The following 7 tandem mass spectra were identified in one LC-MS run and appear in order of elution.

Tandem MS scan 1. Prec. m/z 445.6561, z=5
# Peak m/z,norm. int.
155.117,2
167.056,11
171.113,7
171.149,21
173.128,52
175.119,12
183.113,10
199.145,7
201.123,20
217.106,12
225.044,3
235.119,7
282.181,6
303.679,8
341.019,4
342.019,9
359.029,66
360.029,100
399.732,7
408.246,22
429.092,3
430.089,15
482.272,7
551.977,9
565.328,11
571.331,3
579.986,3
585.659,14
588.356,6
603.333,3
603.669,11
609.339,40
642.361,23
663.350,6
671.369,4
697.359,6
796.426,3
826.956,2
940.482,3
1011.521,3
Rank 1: VTVVATGVRPDKADQVSGIRR (99%)
Peak labels:
internal VA	171.11
internal VV-CO	171.15
a2	173.13
y1	175.12
b2-H2O	183.11
internal VV	199.15
b2	201.12
b3-H2O	282.18
y7-NH3^2	399.73
y7^2	408.25
y15^3	551.98
y10^2	565.33
y5-NH3	571.33
y16^3	585.66
y5	588.36
y17^3	609.34
y18^3	642.36
y12^2	671.37

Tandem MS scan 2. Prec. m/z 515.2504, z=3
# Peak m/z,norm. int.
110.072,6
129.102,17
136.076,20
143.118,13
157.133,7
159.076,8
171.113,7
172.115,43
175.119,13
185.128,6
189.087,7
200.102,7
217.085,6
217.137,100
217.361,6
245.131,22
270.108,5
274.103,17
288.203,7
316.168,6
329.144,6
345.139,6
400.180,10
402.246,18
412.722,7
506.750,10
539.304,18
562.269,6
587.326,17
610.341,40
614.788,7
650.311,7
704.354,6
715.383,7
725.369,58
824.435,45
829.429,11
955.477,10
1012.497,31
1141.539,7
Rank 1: MLASEGMVDAHNLR (99%)
Peak labels:
H immonium	110.07
internal LA-CO	157.13
internal AS	159.08
y1	175.12
internal LA	185.13
a2	217.14
b2	245.13
internal SEG	274.10
y2	288.20
b3	316.17
internal ASEG	345.14
y3	402.25
y7^2	412.72
y9^2	506.75
y4	539.30
y10-H2O^2	562.27
y5	610.34
y11^2	614.79
y12^2	650.31
y6	725.37
y7	824.44
y8	955.48
y9	1012.50
y10	1141.54

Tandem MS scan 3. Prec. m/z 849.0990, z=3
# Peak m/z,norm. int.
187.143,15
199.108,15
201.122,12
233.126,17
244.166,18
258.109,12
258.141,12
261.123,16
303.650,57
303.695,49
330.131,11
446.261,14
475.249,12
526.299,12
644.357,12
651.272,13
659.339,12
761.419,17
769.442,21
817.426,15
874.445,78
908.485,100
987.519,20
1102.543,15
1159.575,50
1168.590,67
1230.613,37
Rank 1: GIGYKELFPYFAGDIGLEEAVEK (90%)
Peak labels:
internal PY-CO	233.13
y2-H2O	258.14
internal PY	261.12
y4	446.26
internal PYFAGD	651.27
b7	761.42
y7	817.43
y8	874.45
b8	908.49
y9	987.52
y10	1102.54
y11	1159.58
b10	1168.59
y12	1230.61

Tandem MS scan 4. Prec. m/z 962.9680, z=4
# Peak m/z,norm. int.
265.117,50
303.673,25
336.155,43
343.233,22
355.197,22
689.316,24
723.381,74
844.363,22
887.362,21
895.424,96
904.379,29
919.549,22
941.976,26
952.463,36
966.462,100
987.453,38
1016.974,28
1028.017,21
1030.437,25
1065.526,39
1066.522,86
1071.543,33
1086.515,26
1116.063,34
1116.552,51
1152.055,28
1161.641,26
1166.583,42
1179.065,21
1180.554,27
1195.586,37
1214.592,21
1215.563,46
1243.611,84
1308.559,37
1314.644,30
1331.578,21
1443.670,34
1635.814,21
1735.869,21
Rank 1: TYAYNQYFQELASQSTAFTTDEQGNASFTIKVPK (90%)
Peak labels:
b2	265.12
b3	336.16
y3	343.23
b7-NH3	887.36
b7	904.38
y8	919.55
y17^2	941.98
y19^2	1028.02
y20^2	1071.54
y11	1161.64
y22^2	1179.07
y32^3	1195.59
y23^2	1214.59
b10	1308.56
y16	1735.87

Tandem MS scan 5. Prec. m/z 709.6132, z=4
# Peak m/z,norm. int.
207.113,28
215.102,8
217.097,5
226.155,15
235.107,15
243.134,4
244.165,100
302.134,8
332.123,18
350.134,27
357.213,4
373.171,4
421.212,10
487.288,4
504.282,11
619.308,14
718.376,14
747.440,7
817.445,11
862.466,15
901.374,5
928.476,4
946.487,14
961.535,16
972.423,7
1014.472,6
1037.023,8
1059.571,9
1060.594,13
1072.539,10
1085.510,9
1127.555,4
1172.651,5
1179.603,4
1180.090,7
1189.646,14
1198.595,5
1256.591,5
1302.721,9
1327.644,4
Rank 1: FSDVAGAEEEKQELIEVVDFLKDPK (90%)
Peak labels:
a2	207.11
internal DV	215.10
b2-H2O	217.10
y2-H2O	226.16
b2	235.11
internal EL	243.13
y2	244.17
internal SDV	302.13
b3-H2O	332.12
b3	350.13
internal LKD	357.21
internal SDVA	373.17
y4	487.29
internal DFLK	504.28
y6	747.44
y7	862.47
y8	961.54
y9	1060.59
y10	1189.65
y11	1302.72

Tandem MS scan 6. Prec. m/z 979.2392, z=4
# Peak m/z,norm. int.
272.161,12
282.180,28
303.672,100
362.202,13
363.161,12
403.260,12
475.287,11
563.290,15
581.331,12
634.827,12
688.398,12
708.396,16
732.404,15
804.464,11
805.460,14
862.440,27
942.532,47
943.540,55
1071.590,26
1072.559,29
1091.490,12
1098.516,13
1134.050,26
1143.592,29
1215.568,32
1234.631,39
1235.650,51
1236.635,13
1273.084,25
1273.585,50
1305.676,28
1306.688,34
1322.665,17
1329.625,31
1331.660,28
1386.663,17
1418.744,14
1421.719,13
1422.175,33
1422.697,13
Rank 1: SLAQYLDAPIAIIDYAQDDDSSREEGYIIGEVAGKK (90%)
Peak labels:
b3	272.16
internal API	282.18
y4	403.26
b5	563.29
y7	688.40
b8	862.44
b10	1072.56
y20^2	1098.52
y21^2	1134.05
b11	1143.59
y22^2	1215.57
y23^2	1273.08
y23^2 isotope	1273.59
y24^2	1329.63
y26^2	1421.72

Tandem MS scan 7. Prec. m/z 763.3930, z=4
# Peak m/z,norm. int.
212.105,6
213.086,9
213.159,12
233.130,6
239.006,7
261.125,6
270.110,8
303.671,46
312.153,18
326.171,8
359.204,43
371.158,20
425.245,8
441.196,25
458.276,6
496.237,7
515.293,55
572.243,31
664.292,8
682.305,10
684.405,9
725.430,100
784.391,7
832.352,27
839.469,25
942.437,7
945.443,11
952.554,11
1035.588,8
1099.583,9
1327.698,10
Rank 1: IVPVEDMPYLPDGTPVDIM(+15.99)LNPLGVPSR (90%)
Peak labels:
internal PD	213.09
b2	213.16
internal PY-CO	233.13
internal PY	261.13
internal PDG	270.11
internal PVD	312.15
internal PVE	326.17
y3	359.20
internal PDGT	371.16
internal PVED	441.20
y4	458.28
y5	515.29
y7	725.43
b7	784.39
y8	839.47
y9	952.55
y10-CH4SO	1035.59
y10	1099.58
y12	1327.70

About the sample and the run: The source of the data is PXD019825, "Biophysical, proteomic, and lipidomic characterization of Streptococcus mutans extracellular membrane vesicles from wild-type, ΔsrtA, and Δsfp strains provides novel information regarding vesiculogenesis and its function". Material from Streptococcus mutans serotype C was analysed. Enzymatic digestion was performed using trypsin. Spectra from Q Exactive HF.